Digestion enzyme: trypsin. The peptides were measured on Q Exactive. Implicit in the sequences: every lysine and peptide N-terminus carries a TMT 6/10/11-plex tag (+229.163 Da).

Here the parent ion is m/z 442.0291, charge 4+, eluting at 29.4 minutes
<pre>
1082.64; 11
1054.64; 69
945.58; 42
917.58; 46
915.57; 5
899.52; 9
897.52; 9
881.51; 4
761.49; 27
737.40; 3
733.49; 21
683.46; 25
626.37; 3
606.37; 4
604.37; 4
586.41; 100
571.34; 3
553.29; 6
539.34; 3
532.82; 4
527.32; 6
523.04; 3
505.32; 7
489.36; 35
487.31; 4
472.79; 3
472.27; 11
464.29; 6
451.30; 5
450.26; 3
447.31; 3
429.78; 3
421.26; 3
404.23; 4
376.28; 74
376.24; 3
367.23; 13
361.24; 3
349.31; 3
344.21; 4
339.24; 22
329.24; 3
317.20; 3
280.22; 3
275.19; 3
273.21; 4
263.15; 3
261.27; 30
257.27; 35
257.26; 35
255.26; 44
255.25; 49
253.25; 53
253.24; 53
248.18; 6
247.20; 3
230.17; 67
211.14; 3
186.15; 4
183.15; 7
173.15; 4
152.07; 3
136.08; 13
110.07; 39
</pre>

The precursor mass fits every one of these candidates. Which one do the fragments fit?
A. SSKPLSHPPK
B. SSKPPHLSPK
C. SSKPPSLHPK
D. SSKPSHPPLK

The answer is D.

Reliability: near certain, 99%
What each peak is:
376.28 → y_1+
489.36 → y_2+
586.41 → y_3+
683.46 → y_4+
317.20 → b_1+
404.23 → b_2+
761.49 → b_3+
429.78 → b_4++
945.58 → b_5+
1082.64 → b_6+
421.26 → b_4-NH3++
464.29 → b_5-H2O++
532.82 → b_6-H2O++
376.24 → a_2+
733.49 → a_3+
917.58 → a_5+
1054.64 → a_6+
110.07 → immonium H
230.17 → tag ion